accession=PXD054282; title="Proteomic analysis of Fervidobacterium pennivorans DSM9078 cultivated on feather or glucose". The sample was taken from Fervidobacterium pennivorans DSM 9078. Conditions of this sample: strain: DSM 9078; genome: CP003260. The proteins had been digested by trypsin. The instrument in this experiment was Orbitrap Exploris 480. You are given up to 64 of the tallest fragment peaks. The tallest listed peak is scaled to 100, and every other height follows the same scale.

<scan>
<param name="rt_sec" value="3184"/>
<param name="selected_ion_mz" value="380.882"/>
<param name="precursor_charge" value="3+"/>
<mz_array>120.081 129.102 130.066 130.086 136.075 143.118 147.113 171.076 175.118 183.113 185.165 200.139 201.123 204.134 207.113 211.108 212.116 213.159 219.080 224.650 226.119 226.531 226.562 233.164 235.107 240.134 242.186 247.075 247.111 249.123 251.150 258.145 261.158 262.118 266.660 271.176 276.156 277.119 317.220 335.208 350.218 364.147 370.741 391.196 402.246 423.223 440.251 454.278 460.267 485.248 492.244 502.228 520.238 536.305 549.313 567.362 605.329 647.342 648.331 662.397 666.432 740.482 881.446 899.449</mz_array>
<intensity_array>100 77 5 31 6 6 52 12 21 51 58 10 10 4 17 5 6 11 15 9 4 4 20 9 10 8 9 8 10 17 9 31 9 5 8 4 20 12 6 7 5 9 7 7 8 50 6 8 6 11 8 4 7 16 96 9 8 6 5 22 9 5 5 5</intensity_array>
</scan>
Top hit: LKSFEIFEK
Conf.: 50%
Lower-ranked matches: IKSFEIFEK - 50%
Fragment assignments, assuming the first: 120.081 [imm(F)], 129.102 [y1-18], 130.066 [y2-17^2], 130.086 [y1-17], 147.113 [y1], 212.116 [y3^2], 242.186 [b2], 258.145 [y2-18], 276.156 [y2], 364.147 [int(SFE)], 423.223 [y3], 492.244 [int(KSFE)], 536.305 [y4], 605.329 [b5], 647.342 [y5-18], 881.446 [y7-18], 899.449 [y7]